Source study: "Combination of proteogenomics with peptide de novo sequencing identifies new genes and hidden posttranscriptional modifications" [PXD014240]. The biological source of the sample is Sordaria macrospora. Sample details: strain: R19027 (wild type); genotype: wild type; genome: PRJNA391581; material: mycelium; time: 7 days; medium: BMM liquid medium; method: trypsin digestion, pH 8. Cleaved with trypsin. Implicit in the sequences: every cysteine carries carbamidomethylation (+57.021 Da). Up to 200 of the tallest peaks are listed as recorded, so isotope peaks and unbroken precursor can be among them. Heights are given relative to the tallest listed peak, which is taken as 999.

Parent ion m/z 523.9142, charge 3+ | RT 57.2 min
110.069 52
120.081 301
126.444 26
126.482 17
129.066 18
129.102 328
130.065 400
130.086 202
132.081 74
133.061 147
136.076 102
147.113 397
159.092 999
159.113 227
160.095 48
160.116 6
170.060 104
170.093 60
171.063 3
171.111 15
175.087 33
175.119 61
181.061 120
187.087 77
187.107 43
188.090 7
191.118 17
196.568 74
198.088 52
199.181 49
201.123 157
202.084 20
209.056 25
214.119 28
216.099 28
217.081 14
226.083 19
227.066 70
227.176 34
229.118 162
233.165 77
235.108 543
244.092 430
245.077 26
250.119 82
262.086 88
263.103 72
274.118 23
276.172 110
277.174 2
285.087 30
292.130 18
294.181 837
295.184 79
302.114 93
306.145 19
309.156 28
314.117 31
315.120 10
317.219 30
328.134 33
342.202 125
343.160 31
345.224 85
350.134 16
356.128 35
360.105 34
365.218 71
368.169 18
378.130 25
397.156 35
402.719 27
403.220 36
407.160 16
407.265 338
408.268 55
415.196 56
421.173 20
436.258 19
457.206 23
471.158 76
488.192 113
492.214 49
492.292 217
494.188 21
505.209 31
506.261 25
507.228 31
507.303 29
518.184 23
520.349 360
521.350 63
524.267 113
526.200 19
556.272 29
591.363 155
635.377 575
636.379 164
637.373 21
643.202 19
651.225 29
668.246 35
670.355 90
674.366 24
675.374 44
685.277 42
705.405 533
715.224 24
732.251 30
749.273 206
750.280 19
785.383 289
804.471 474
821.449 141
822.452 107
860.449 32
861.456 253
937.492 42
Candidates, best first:
  NM[+15.9949]KDEDWDLIFK: 0.99
Calculated monoisotopic mass: 1568.7181 Da | Precursor mass error: +1.7 ppm | Share of listed intensity explained: 45% | Bonds covered: 8 of 11 | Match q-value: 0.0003 | Protein: Peroxisomal hydratase-dehydrogenase-epimerase (SMACR_09269, A0A8S8ZHD1) | Position in protein: 110-121 | Organism: Sordaria macrospora | Measured neutral mass: 1568.721 Da
Peaks accounted for:
* 147.113 = y1
* 294.181 = y2
* 407.265 = y3
* 520.349 = y4
* 635.377 = y5
* 821.449 = y6
* 262.086 = b2
* 505.209 = b4
* 749.273 = b6
* 129.102 = y1-18
* 130.086 = y1-17
* 276.172 = y2-18
* 402.719 = y6-17^2
* 198.088 = b2-64
* 685.277 = b6-64
* 732.251 = b6-17
* 342.202 = int(DLI)
* 360.105 = int(DED)
* 415.196 = int(WDL)
* 120.081 = F immonium
* 159.092 = W immonium
* 160.095 = W immonium iso1
* 277.174 = y2-18 iso1
* 295.184 = y2 iso1
* 408.268 = y3 iso1
* 521.350 = y4 iso1
* 636.379 = y5 iso1
* 750.280 = b6 iso1
* 822.452 = y6 iso1
Probably co-isolated: DFDYAAAFK/2 at m/z 524.24, with b2 263.103, y3 365.218, b3 378.130, y4 436.258, y6 670.355, y7 785.383